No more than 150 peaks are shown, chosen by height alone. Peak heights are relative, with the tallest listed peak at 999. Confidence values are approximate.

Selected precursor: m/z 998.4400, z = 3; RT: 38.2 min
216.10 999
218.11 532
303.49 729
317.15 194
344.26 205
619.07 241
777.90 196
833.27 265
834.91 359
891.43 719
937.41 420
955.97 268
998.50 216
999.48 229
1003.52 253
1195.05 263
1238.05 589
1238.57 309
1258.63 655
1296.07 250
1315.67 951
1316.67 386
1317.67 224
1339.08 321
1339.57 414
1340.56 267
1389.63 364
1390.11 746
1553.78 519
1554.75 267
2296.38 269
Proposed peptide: SQTSDSDESM[+15.9949]QIDTHGPGTSGGLGQSELR
ID confidence: 0.90
PTMs: oxidation on M10 | Chemical formula: C117H189N37O53S | Precursor error: +1.0 ppm | Matched intensity: 57% | Backbone bonds with an ion: 9 of 28 | Protein match: COP9 signalosome complex subunit 7 (CSN7, Q9V4S8) | Position in protein: 230-258 | Order taken from the database: S1-Q2, S4-D5, S6-Q11, T14-H15, P17-T19, S20-R29
Fragment ions: b2 216.10; b3 317.15; b8-NH3 833.27; y17++ 834.91; y18++ 891.43; y10 1003.52; y24++ 1238.05; y13 1258.63; y14 1315.67; y14 M+1 1316.67; y14 M+2 1317.67; y26++ 1339.08; y26++ M+1 1339.57; y27++ 1389.63; y16 1553.78

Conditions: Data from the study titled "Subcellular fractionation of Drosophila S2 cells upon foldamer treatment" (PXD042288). The sample originates from Drosophila melanogaster. The digest was prepared with trypsin. Instrument: Q Exactive HF (fragmentation by HCD).